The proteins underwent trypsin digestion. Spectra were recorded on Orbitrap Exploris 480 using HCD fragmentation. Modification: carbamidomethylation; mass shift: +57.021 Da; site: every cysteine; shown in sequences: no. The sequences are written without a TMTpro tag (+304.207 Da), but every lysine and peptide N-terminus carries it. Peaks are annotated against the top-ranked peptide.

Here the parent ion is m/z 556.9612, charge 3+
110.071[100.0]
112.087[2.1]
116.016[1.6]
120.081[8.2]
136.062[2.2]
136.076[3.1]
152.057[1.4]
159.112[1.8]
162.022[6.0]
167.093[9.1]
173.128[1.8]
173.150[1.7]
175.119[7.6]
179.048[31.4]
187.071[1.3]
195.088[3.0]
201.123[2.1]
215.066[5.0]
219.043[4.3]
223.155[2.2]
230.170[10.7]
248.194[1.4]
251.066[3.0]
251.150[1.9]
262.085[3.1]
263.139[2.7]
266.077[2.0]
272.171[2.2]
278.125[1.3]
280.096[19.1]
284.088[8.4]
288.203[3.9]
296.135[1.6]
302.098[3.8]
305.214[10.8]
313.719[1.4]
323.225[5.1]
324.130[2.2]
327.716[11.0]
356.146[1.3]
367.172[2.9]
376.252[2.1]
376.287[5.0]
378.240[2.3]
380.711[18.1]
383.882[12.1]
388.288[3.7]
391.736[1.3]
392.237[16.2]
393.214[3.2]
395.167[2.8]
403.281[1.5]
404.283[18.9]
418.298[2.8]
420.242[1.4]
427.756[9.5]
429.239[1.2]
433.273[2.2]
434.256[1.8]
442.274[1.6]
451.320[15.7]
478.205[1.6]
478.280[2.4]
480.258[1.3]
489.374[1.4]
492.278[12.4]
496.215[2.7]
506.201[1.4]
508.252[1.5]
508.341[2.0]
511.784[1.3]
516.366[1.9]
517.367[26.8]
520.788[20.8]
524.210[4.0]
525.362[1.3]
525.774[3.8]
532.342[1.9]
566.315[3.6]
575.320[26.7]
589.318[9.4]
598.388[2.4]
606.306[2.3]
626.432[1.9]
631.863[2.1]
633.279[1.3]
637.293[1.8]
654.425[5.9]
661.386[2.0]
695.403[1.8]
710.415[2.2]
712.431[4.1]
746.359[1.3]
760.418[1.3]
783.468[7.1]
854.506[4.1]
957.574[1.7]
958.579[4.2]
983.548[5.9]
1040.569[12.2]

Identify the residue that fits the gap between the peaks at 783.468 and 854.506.
Gap 71.038: alanine (A), residue mass 71.037.

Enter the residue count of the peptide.
It has 12 residues.

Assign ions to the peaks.
110.071  imm H
167.093  internal GH-28
173.128  internal VT-28
179.048  y1
187.071  internal EG
195.088  internal GH
201.123  internal VT
223.155  internal LH-28
251.150  internal LH
262.085  y2-18
280.096  y2
305.214  intact tag
324.130  internal EGH
327.716  b3^2+
376.287  a1
392.237  b4^2+
395.167  internal AEGH
404.283  b1
427.756  b5^2+
489.374  a2
492.278  b6^2+
511.784  b7-18^2+
517.367  b2
520.788  b7^2+
589.318  b8^2+
626.432  a3
654.425  b3
783.468  b4
854.506  b5
983.548  b6
1040.569  b7

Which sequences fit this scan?
1. VLHEAEGHIVTC - 99%

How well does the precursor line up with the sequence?
The mass error is -0.5 ppm, as the calculated m/z is 556.9615.

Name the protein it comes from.
Small nuclear ribonucleoprotein Sm D3 (SNRPD3, P62318), residues 9 to 20.

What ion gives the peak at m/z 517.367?
Ion b2 is the peak at m/z 517.367: the first 2 residues (VL), charge 1+.